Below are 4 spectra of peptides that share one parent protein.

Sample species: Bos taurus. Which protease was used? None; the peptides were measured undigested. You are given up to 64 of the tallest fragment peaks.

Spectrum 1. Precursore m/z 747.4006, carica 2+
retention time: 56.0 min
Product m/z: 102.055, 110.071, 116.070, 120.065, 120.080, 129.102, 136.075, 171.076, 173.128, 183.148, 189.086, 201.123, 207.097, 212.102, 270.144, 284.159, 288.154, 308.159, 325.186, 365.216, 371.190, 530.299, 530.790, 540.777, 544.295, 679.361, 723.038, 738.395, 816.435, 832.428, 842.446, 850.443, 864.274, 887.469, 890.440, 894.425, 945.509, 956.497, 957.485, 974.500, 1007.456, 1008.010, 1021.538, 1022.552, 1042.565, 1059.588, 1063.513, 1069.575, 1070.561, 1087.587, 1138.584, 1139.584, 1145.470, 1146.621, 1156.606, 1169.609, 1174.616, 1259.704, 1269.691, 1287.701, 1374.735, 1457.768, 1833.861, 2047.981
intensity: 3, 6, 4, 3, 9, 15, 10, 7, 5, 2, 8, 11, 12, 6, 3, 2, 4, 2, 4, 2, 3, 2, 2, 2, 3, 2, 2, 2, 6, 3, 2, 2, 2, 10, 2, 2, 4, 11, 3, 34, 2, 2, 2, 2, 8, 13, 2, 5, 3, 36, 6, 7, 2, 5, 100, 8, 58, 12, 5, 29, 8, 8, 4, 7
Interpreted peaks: y1 = 120.065 | y2 = 207.097 | y10 = 1022.552 | y11 = 1169.609 | b2 = 212.102 | b3 = 325.186 | b7 = 816.435 | b8 = 887.469 | b9 = 974.500 | b10 = 1087.587 | b10 2+ = 544.295 | b11 = 1174.616 | b12 = 1287.701 | b13 = 1374.735 | y1-H2O = 102.055 | y2-H2O = 189.086 | b3-NH3 = 308.159 | b9-H2O = 956.497 | b10-H2O = 1069.575 | b10-NH3 = 1070.561 | b11-H2O = 1156.606 | b12-H2O = 1269.691 | b13-NH3 2+ = 679.361 | a10 = 1059.588 | a11 = 1146.621 | a12 = 1259.704 | precursor-H2O 2+ = 738.395 | int SI-CO = 173.128 | int SI = 201.123 | int SIS-H2O = 270.144 | int SIS = 288.154 | imm F = 120.080
Interpretation: NPLFRTSASISLST (prob. 0.99)

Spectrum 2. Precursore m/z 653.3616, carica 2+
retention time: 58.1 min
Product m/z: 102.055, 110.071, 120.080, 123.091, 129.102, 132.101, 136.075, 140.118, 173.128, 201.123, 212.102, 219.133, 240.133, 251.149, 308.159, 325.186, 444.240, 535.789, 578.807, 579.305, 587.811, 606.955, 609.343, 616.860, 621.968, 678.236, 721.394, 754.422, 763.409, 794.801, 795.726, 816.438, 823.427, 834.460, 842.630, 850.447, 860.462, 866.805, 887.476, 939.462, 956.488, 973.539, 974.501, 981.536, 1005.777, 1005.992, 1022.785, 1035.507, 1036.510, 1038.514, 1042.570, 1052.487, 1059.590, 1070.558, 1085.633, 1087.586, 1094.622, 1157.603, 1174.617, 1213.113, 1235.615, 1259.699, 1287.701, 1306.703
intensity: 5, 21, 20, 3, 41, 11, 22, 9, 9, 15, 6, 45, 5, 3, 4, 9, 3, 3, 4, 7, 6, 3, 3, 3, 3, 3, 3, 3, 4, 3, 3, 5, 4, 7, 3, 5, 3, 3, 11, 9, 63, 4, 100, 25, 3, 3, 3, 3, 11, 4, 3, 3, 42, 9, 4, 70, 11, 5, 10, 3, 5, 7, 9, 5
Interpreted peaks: y1 = 132.101 | y2 = 219.133 | y8 = 834.460 | y9 = 981.536 | y10 = 1094.622 | b2 = 212.102 | b3 = 325.186 | b7 = 816.438 | b8 = 887.476 | b8 2+ = 444.240 | b9 = 974.501 | b10 = 1087.586 | b11 = 1174.617 | b11 2+ = 587.811 | y2-H2O = 201.123 | b3-NH3 = 308.159 | b9-H2O = 956.488 | b10-NH3 = 1070.558 | b10-NH3 2+ = 535.789 | b11-NH3 = 1157.603 | b11-H2O 2+ = 578.807 | b11-NH3 2+ = 579.305 | a10 = 1059.590 | imm F = 120.080
Interpretation: NPLFRTSASISL (prob. 0.99)

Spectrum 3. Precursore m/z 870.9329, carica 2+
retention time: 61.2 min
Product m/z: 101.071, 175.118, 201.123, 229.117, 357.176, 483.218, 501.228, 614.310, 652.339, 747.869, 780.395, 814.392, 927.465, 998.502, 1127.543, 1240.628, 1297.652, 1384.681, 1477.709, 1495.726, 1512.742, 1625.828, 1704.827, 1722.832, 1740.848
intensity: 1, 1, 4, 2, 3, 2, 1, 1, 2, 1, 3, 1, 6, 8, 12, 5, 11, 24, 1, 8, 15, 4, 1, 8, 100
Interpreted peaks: y1 = 175.118 | y5 = 652.339 | y6 = 780.395 | y7 = 927.465 | y8 = 998.502 | y9 = 1127.543 | y10 = 1240.628 | y11 = 1297.652 | y12 = 1384.681 | y13 = 1512.742 | y14 = 1625.828 | b2 = 229.117 | b3 = 357.176 | b5 = 501.228 | b6 = 614.310 | b8 = 814.392 | y13-H2O 2+ = 747.869 | b5-H2O = 483.218 | a2 = 201.123 | precursor = 1740.848 | imm Q = 101.071
Interpretation: DIQSGLEAFQSFKDR (prob. 0.99)

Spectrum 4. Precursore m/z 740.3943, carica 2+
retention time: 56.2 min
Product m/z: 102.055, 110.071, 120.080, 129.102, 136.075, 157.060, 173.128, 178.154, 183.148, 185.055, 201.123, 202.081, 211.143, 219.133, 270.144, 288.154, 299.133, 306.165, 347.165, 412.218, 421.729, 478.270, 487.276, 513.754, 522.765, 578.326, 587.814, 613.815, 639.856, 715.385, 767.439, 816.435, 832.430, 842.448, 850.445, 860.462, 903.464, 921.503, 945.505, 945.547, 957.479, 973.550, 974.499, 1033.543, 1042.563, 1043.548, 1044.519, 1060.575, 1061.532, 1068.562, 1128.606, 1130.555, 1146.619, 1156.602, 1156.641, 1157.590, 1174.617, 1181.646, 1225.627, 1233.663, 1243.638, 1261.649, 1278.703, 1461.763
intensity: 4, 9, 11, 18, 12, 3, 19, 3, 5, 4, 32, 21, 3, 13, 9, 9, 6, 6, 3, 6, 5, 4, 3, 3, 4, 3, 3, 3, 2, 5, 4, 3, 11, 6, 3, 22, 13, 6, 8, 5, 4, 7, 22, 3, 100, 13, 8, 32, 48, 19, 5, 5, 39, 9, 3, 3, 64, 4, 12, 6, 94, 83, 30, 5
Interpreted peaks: y2 = 219.133 | y3 = 306.165 | y9 = 921.503 | y10 = 1068.562 | y11 = 1181.646 | y12 = 1278.703 | y12 2+ = 639.856 | b2 = 202.081 | b3 = 299.133 | b4 = 412.218 | b6 = 715.385 | b7 = 816.435 | b8 = 903.464 | b9 = 974.499 | b10 = 1061.532 | b11 = 1174.617 | b11 2+ = 587.814 | b12 = 1261.649 | y2-H2O = 201.123 | y3-H2O = 288.154 | b2-NH3 = 185.055 | b9-NH3 = 957.479 | b11-H2O = 1156.602 | b11-NH3 = 1157.590 | b12-H2O = 1243.638 | a10 = 1033.543 | a11 = 1146.619 | int PL-CO = 183.148 | int PL = 211.143 | imm F = 120.080
Interpretation: SNPLFRTSASISLS (prob. 0.99)

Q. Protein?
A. CD58 molecule (CD58, A0AAA9S547).

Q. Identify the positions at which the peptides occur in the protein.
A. DIQSGLEAFQSFKDR (144-158), SNPLFRTSASISLS (273-286), NPLFRTSASISL (274-285), NPLFRTSASISLST (274-287).

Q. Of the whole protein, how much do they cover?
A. Residues covered: 30; residues in the protein: 323; coverage: 9%.